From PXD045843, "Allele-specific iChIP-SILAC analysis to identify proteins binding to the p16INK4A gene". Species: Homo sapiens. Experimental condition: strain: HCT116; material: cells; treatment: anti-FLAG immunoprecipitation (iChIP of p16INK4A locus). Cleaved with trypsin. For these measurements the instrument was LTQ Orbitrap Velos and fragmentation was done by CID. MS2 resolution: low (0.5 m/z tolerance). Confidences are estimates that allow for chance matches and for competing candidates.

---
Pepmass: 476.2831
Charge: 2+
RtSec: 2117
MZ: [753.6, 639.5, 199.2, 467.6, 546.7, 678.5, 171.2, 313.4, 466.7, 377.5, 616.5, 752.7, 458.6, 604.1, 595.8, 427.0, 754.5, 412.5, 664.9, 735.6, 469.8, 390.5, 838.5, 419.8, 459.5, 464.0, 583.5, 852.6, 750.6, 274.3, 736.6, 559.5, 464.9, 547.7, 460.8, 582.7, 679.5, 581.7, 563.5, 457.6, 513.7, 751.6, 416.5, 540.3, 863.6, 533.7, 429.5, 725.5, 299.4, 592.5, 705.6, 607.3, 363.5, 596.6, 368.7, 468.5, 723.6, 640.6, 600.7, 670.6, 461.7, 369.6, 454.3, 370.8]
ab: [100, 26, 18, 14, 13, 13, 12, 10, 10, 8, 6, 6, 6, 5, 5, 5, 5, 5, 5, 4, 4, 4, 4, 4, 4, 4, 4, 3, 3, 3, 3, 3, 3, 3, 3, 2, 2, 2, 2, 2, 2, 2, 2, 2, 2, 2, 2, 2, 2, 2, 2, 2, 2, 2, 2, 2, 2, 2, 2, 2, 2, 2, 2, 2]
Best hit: VVNPLFEK(+6)
Confidence: very likely
Alternative assignments: none
Formula: C39[13C]6H72N10O12 | Backbone bonds with an ion: 3 of 7 | Species: Homo sapiens | Neutral mass: 950.552 Da | Residues whose order the peaks leave open: P4-K8
Assigned peaks:
m/z 639.5: y5+
m/z 753.6: y6+
m/z 852.6: y7+
m/z 199.2: b2+
m/z 313.4: b3+
m/z 735.6: y6-H2O+
m/z 171.2: a2+
m/z 467.6: parent-H2O++
m/z 640.6: y5+ isotope
m/z 754.5: y6+ isotope